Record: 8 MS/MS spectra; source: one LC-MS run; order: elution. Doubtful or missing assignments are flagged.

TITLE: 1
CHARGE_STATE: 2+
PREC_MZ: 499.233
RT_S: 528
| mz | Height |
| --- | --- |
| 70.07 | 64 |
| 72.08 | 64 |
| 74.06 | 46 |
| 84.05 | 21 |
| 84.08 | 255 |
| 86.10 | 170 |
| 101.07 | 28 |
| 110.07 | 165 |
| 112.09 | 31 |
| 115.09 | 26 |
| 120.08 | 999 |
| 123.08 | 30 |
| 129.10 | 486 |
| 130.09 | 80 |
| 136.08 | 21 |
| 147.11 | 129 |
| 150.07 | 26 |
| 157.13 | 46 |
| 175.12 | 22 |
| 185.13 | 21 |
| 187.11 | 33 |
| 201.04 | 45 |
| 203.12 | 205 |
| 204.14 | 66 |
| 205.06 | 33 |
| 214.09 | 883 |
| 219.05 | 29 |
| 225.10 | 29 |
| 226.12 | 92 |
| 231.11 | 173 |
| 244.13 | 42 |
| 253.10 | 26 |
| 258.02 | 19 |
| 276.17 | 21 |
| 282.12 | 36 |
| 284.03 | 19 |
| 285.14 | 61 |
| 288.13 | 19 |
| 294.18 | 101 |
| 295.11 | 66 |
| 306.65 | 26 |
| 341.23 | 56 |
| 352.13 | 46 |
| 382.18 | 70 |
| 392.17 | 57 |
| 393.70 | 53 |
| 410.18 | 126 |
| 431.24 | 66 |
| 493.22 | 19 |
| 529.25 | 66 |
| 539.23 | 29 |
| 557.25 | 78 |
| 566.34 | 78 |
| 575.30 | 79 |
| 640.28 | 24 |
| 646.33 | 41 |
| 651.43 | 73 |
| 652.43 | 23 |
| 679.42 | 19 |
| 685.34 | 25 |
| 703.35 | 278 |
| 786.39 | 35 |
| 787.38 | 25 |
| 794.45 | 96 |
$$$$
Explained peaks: 84.08 -> immonium K-17; 110.07 -> immonium H; 120.08 -> immonium F; 129.10 -> y1-18; 130.09 -> y1-17; 147.11 -> y1; 231.11 -> b2-64; 276.17 -> y2-18; 282.12 -> internal-GSH; 288.13 -> b3-64; 294.18 -> y2; 295.11 -> b2; 352.13 -> b3; 431.24 -> y3; 575.30 -> y5; 685.34 -> y7-18; 703.35 -> y7; 786.39 -> y8-64
Sequence: FM[Oxidation]GAGSHFK
Match confidence: 0.99

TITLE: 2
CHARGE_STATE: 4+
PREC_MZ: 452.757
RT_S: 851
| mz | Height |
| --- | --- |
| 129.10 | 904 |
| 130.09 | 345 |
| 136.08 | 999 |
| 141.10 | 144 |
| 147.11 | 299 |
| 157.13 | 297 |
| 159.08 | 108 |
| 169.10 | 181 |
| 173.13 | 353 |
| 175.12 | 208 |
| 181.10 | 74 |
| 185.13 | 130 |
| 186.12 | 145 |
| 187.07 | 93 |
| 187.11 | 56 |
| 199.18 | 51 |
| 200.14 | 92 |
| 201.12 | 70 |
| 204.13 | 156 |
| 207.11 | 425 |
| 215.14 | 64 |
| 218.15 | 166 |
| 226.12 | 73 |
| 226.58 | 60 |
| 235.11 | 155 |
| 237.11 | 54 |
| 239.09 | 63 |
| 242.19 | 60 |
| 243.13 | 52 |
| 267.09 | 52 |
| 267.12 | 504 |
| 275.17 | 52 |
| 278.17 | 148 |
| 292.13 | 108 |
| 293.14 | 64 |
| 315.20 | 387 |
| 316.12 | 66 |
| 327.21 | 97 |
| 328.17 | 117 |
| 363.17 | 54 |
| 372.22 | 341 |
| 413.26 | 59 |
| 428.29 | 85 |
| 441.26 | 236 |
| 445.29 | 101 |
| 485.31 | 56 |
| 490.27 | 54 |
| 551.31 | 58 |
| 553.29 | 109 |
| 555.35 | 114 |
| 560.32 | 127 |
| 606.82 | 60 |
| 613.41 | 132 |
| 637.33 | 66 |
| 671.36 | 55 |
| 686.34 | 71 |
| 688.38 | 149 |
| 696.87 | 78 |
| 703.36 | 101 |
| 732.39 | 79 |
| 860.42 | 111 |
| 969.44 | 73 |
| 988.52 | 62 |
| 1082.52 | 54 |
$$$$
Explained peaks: 129.10 -> y1-18; 130.09 -> y1-17; 147.11 -> y1; 200.14 -> y2-18; 201.12 -> y2-17; 218.15 -> y2; 315.20 -> y3; 327.21 -> b3; 413.26 -> a4; 441.26 -> b4; 613.41 -> y5; 732.39 -> y13-18^2+; 1082.52 -> b10
Sequence: IGRNPQTGEEIK[Carbamidomethyl]IPAK
Match confidence: 0.65
Other candidates: other - 0.35

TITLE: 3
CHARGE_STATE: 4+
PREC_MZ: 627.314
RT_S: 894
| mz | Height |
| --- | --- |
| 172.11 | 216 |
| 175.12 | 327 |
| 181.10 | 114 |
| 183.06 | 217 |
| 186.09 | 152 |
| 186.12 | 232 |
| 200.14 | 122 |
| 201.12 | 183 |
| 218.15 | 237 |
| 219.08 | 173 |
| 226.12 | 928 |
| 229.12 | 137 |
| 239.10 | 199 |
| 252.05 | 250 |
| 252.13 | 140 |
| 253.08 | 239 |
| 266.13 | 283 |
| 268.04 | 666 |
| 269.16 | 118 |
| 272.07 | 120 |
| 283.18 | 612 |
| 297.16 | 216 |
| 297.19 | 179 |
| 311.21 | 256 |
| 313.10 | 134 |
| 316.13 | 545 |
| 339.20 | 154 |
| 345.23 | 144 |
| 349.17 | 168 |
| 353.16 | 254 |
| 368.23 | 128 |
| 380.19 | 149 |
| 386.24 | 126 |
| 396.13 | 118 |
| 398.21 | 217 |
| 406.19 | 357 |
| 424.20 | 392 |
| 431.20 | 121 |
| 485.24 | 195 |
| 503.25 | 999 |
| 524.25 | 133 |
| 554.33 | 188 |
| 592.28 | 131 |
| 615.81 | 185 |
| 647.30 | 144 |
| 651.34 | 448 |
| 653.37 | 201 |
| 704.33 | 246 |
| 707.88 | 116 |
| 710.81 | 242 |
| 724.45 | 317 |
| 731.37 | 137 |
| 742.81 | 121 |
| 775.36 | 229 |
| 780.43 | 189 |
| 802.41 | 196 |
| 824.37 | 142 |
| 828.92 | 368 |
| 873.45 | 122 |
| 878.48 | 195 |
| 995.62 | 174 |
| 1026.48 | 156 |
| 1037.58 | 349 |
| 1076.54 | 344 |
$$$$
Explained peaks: 186.09 -> internal-AGG; 226.12 -> internal-APG; 266.13 -> b3; 283.18 -> internal-PGK; 297.16 -> internal-APGA; 297.19 -> internal-PAK; 316.13 -> internal-PAM[Oxidation]; 339.20 -> internal-LAPG; 349.17 -> y3; 353.16 -> b4; 368.23 -> internal-APAK; 380.19 -> b9-18^2+; 398.21 -> internal-PGKD; 406.19 -> y4; 424.20 -> b5; 485.24 -> y5-18; 503.25 -> y5; 592.28 -> b7; 615.81 -> b14^2+; 647.30 -> y7; 651.34 -> b15^2+; 704.33 -> y8; 707.88 -> b16^2+; 775.36 -> y9; 1026.48 -> y12-64; 1076.54 -> b12
Sequence: AGHSAPAKGDLAPGAIPAM[Oxidation]AGGSPGKDS via the M+2 peak
Match confidence: 0.99

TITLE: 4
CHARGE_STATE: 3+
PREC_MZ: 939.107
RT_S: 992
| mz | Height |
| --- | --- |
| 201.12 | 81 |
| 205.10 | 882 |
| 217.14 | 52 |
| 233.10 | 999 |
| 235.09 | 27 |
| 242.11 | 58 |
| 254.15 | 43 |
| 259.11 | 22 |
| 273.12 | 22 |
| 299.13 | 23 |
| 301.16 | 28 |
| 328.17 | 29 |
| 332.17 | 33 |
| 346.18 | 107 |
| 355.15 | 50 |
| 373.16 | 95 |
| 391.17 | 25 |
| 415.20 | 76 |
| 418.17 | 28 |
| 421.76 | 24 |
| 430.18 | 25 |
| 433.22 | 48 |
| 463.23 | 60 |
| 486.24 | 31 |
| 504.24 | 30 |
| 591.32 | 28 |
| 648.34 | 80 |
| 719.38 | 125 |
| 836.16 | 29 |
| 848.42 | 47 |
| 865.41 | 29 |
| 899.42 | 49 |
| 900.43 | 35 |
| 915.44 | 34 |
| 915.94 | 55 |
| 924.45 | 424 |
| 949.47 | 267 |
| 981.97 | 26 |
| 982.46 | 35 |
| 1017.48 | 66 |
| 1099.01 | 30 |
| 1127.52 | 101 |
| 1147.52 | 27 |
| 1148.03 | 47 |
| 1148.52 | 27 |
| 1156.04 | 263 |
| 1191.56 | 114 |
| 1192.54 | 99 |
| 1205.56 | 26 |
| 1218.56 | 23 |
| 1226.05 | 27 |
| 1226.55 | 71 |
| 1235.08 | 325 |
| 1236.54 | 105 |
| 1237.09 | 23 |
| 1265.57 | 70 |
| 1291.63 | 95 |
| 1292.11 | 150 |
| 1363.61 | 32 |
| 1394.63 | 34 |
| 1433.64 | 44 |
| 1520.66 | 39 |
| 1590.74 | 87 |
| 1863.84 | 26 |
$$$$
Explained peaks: 201.12 -> internal-IS; 205.10 -> a2; 233.10 -> b2; 273.12 -> internal-SAGG; 328.17 -> b3-18; 332.17 -> internal-MIS; 346.18 -> b3; 415.20 -> b4-18; 433.22 -> b4; 463.23 -> y4; 486.24 -> b5-18; 504.24 -> b5; 591.32 -> y5; 648.34 -> y6; 719.38 -> y7; 848.42 -> y8; 865.41 -> y16-17^2+; 915.44 -> y17-18^2+; 915.94 -> y17-17^2+; 924.45 -> y17^2+; 949.47 -> y9; 981.97 -> y18^2+; 982.46 -> y18^2+ M+1; 1017.48 -> y19^2+; 1099.01 -> y20^2+; 1127.52 -> y21^2+; 1147.52 -> y22-17^2+; 1156.04 -> y22^2+; 1191.56 -> y23^2+; 1226.05 -> y24-18^2+; 1226.55 -> y24-17^2+; 1235.08 -> y24^2+; 1265.57 -> y12; 1291.63 -> y25^2+; 1394.63 -> y13; 1590.74 -> y15
Sequence: TMISAGGYADTRPVESNDTEAGKSSNR via the M+1 peak
Match confidence: 0.99

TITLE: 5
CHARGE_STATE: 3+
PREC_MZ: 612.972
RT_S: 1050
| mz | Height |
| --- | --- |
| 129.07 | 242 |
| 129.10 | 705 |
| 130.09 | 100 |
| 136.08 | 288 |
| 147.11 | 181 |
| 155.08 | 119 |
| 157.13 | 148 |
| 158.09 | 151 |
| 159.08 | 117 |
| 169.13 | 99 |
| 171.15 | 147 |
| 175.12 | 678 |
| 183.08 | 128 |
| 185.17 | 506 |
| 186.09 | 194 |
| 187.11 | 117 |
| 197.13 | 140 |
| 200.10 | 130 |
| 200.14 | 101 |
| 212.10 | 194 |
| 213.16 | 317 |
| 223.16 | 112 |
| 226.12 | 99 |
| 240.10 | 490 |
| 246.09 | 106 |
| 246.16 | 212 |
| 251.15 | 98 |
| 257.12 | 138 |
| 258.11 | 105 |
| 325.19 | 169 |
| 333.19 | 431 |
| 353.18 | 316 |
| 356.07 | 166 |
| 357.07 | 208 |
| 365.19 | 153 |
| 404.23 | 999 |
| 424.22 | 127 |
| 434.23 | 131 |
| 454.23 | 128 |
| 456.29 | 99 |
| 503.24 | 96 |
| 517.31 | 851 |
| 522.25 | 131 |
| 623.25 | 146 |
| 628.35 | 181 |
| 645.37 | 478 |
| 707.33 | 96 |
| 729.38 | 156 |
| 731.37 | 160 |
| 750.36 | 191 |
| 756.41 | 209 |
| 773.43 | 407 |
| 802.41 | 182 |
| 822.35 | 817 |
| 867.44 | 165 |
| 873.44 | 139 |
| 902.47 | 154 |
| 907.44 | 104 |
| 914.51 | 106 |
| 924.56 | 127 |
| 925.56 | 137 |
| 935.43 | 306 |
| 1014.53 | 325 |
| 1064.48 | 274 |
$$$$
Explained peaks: 129.07 -> b1; 158.09 -> y1-17; 159.08 -> internal-AS; 175.12 -> y1; 186.09 -> internal-AN; 240.10 -> b2-17; 246.16 -> y2; 257.12 -> b2; 258.11 -> internal-EQ; 333.19 -> y3; 404.23 -> y4; 517.31 -> y5; 522.25 -> b4; 628.35 -> y6-17; 645.37 -> y6; 707.33 -> b6; 756.41 -> y7-17; 773.43 -> y7; 822.35 -> b7; 902.47 -> y8; 907.44 -> a8; 935.43 -> b8; 1064.48 -> b9
Sequence: [Carbamidomethyl]-AQQHANDLEQQLASAR
Match confidence: 0.50
Other candidates: AQQH[Carbamidomethyl]ANDLEQQLASAR - 0.35; other - 0.15

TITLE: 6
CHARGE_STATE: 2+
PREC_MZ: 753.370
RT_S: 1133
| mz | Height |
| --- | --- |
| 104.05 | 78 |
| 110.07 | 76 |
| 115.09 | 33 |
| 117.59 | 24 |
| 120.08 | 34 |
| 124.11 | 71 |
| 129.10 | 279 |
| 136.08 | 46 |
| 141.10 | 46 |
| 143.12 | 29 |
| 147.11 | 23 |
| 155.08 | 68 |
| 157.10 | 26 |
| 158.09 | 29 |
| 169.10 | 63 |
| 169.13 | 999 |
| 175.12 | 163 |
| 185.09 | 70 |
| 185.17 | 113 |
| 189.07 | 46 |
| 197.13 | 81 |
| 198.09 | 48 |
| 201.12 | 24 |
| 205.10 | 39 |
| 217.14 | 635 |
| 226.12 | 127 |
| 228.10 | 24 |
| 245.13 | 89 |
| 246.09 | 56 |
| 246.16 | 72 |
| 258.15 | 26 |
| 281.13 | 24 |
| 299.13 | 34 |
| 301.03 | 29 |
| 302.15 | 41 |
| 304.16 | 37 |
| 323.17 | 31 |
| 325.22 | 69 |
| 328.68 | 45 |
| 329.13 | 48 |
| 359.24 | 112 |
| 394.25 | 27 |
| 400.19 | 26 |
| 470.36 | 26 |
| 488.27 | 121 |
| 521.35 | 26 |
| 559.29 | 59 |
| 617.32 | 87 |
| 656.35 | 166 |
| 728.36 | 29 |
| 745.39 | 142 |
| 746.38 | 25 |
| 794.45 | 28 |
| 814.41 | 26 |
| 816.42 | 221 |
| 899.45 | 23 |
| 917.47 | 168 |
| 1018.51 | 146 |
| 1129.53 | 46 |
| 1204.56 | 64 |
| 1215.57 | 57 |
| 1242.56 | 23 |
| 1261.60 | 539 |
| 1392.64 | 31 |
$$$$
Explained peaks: 104.05 -> immonium M; 158.09 -> y1-17; 175.12 -> y1; 189.07 -> internal-MG; 217.14 -> a2; 245.13 -> b2; 246.09 -> internal-MGG; 246.16 -> y2; 302.15 -> b3; 359.24 -> y3; 617.32 -> y5; 728.36 -> y6-17; 745.39 -> y6; 816.42 -> y7; 899.45 -> y8-18; 917.47 -> y8; 1018.51 -> y9; 1204.56 -> y11; 1242.56 -> b12-18; 1261.60 -> y12; 1392.64 -> y13
Sequence: LMGGT[Formyl]TTAQEEIAR
Match confidence: 0.85
Other candidates: other - 0.15

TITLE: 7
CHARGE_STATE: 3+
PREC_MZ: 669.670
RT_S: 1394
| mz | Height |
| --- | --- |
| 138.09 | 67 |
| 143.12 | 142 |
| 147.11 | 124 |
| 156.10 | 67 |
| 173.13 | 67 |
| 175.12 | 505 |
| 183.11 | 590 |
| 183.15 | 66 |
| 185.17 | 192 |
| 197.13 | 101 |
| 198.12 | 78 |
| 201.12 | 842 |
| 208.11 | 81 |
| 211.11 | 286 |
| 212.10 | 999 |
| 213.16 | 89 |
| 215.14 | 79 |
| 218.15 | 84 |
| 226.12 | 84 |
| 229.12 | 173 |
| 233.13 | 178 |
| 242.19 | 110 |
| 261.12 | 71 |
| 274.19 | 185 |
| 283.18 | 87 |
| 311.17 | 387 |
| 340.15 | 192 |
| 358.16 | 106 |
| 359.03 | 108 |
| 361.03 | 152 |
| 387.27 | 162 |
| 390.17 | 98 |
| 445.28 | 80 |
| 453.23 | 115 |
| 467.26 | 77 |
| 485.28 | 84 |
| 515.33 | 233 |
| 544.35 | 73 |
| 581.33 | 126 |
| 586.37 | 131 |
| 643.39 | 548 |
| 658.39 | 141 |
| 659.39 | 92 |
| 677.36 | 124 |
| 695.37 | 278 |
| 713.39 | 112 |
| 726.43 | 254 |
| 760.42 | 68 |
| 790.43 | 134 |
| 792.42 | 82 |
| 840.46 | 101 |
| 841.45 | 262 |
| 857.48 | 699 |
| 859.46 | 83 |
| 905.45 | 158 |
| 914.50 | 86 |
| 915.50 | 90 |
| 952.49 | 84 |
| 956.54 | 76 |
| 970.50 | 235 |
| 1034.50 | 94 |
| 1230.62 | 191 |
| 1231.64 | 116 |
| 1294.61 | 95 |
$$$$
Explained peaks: 175.12 -> y1; 201.12 -> a2; 211.11 -> b2-18; 229.12 -> b2; 274.19 -> y2; 340.15 -> b3-18; 358.16 -> b3; 387.27 -> y3; 390.17 -> internal-PYE; 453.23 -> y8^2+; 485.28 -> internal-ELKN; 515.33 -> y4; 581.33 -> b5-18; 586.37 -> y5; 643.39 -> y6; 695.37 -> b6-18; 713.39 -> b6; 726.43 -> y7-64; 790.43 -> y7; 792.42 -> b7-18; 841.45 -> y8-64; 905.45 -> y8; 970.50 -> y9-64; 1034.50 -> y9; 1230.62 -> y11-64; 1294.61 -> y11
Sequence: EVELKNPYEN[Deamidated]M[Oxidation]GAQLVR
Match confidence: 0.99

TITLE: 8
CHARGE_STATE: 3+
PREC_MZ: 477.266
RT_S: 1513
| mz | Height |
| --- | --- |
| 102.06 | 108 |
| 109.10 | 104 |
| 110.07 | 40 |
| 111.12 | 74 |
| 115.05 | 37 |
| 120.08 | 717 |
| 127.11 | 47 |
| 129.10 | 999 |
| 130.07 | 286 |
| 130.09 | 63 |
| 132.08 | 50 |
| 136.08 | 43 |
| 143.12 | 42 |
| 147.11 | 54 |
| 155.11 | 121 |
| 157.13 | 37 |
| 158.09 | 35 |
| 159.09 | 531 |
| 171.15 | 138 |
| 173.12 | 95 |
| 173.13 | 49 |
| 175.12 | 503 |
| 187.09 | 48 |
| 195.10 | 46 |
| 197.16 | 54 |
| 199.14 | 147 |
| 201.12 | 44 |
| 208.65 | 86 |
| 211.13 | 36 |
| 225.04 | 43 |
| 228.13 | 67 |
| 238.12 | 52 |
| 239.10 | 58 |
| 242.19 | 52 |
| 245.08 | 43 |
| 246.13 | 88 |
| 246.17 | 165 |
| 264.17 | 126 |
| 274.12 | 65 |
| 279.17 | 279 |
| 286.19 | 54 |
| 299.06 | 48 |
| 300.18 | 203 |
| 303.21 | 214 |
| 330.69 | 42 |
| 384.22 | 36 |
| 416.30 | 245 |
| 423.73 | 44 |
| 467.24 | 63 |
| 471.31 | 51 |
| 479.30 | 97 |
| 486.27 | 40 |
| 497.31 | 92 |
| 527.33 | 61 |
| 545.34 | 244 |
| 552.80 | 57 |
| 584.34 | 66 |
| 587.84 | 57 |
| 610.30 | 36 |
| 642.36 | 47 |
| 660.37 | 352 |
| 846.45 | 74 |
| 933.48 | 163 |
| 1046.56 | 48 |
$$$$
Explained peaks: 102.06 -> immonium E; 115.05 -> a1; 158.09 -> y1-17; 159.09 -> immonium W; 175.12 -> y1; 201.12 -> internal-LS; 208.65 -> y3^2+; 228.13 -> a2; 238.12 -> b2-18; 242.19 -> internal-IK; 245.08 -> internal-DE; 246.13 -> internal-SW-28; 264.17 -> y4-18^2+; 274.12 -> internal-SW; 286.19 -> y2-17; 303.21 -> y2; 330.69 -> y5^2+; 384.22 -> b3; 416.30 -> y3; 423.73 -> y6^2+; 467.24 -> y7^2+; 479.30 -> b4-18; 497.31 -> b4; 527.33 -> y4-18; 545.34 -> y4; 584.34 -> b5; 587.84 -> y9^2+; 642.36 -> y5-18; 660.37 -> y5; 846.45 -> y6; 933.48 -> y7; 1046.56 -> y8
Sequence: [Formyl]-NIKLSWDEIKR
Match confidence: 0.85
Other candidates: other - 0.15

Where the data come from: Species sampled: Nitrospira moscoviensis. Deep discovery proteomics of the nitrite-oxidizing bacterium Nitrospira moscoviensis grown on nitrite in a membrane bioreactor, to confirm expression of a genome-scale metabolic model. A soluble/whole-cell protein digest was split into 8 high pH reversed-phase fractions, and a membrane protein fraction was digested with five protease schemes; each was injected in duplicate. Sample conditions: strain: M-1; genome: NZ_CP011801.1; material: cells; medium: NOB mineral salts medium with nitrite; setting: membrane bioreactor, steady state; extract: membrane protein fraction (DDM solubilised). For digestion, trypsin was used. Which instrument? Q Exactive.